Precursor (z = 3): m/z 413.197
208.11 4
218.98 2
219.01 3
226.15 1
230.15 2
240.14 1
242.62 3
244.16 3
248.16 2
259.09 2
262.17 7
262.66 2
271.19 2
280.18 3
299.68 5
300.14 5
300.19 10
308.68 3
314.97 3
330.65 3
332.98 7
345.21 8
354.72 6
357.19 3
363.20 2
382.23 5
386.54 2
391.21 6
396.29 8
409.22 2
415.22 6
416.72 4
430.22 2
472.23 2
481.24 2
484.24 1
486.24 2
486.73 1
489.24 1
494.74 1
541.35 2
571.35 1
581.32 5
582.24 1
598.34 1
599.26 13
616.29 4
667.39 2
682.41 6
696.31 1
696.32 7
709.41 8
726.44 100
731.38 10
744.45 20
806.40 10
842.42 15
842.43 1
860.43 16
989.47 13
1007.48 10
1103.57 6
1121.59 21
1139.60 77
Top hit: R[Label:13C(6)]HDS[Phospho]DK[Label:2H(4)]EEK[Label:2H(4)] - 99%
Molecular formula: C39[13C]6H67[2H]8N16O22P | Calculated monoisotopic mass: 1236.5683 Da | Bond coverage: 5 of 8 | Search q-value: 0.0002 | Protein's organism: Homo sapiens | Residues whose order the peaks leave open: R1-H2, S4-D5, E8-K9
Matched peaks:
b_3^2	208.11
b_4-H3PO4^2	242.62
y_2-H2O	262.17
y_4-NH3^2	262.66
y_2	280.18
b_5-H3PO4^2	300.14
b_2	300.19
y_6-H3PO4^2	363.20
y_3-H2O	391.21
y_3	409.22
b_3	415.22
b_4-H3PO4	484.24
y_8-H3PO4^2	489.24
y_4	541.35
b_5-H3PO4	599.26
b_6-H3PO4	731.38
b_7-H3PO4	860.43
b_8-H3PO4	989.47

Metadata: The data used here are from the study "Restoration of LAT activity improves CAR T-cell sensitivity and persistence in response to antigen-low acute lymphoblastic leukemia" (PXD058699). The sample under study is from Homo sapiens. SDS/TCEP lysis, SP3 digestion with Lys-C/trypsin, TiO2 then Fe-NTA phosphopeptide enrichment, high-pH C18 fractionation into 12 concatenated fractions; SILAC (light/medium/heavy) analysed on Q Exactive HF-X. Protease used: trypsin. The measurements were made on Q Exactive HF-X. Note that fragments of known charge are reported as if singly charged.